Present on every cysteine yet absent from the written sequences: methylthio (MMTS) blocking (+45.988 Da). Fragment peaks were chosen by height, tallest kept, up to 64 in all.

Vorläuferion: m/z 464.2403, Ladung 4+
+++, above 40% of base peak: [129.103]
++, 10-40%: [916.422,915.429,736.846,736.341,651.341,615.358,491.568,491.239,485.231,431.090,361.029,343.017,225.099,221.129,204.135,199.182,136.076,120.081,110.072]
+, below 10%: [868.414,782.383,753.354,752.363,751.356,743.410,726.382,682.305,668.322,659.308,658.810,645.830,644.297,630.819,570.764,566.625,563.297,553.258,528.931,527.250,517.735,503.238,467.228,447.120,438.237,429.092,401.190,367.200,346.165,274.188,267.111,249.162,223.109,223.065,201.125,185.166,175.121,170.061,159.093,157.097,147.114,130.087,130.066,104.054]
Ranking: {"GVLLHESIHSVEDAYGK": "99%"}
Modifications: none
Formula: C82H128N22O27
Explained intensity: 54%
Bonds covered: 11 of 16
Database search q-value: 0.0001
Protein match: tRNA (guanine(37)-N(1))-methyltransferase (TRM5, P38793)
Location: 112-128
Species: Saccharomyces cerevisiae
Precursor neutral mass: 1852.932 Da
Order not fixed by the main ion series: G1-V2, H5-I8, S10-V11
Assigned peaks: 110.07 -> imm(H), 129.10 -> a(2), 130.09 -> y(1)-NH3, 136.08 -> imm(Y), 147.11 -> y(1), 157.10 -> b(2), 201.13 -> internal-SI, 204.14 -> y(2), 225.10 -> internal-HS, 267.11 -> internal-HE, 367.20 -> y(3), 438.24 -> y(4), 467.23 -> internal-LHES, 491.24 -> y(13)^3, 491.57 -> y(13)^3+i, 503.24 -> y(9)^2, 528.93 -> y(14)^3, 553.26 -> y(5), 566.63 -> y(15)^3, 651.34 -> b(12)^2, 658.81 -> y(12)-H2O^2, 659.31 -> y(12)-NH3^2, 682.31 -> y(6), 736.34 -> y(13)^2, 736.85 -> y(13)^2+i, 868.41 -> y(8)

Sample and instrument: Organism(s): Saccharomyces cerevisiae. Recorded for this sample: material: mitochondria; method: Orbitrap Exploris 480, DDA positive mode. Enzyme used for proteolysis: trypsin.